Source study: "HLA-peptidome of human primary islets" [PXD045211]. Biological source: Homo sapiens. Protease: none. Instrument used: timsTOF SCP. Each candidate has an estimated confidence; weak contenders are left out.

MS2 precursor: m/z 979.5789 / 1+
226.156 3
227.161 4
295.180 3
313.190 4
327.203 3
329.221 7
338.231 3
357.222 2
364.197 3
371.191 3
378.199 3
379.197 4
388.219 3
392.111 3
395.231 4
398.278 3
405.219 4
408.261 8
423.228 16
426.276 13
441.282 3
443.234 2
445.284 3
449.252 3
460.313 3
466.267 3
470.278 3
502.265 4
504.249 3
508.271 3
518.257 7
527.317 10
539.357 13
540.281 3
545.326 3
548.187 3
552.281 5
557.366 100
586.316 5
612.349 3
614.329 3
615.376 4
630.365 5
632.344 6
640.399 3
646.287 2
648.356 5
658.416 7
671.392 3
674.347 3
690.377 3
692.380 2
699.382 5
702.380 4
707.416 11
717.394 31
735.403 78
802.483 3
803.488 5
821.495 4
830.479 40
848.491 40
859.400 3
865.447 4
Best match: [-17.0265]-QPLTPKSIL
Estimated confidence: 99%
PTMs: cyclisation to pyroglutamate on the N-terminus; Chemical formula: C46H78N10O13; Error: -3.4 ppm; Matched intensity: 72%; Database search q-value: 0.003; Stretches of unproven order: Q1-L3, K6-S7
Labelled peaks: {"y5": 557.366, "b7": 735.403, "b8": 848.491, "b8-18": 830.479, "b7-18": 717.394, "b4": 423.228, "int. PKSI": 426.276, "y5-18": 539.357, "a7": 707.416, "y6": 658.416, "int. KSI": 329.221, "b6-18": 630.365, "int. PKS": 313.190, "b4-18": 405.219, "a4": 395.231, "b5-18": 502.265, "int. TPK": 327.203, "y4": 460.313, "y6-18": 640.399, "int. PKS-18": 295.180, "int. PK": 226.156}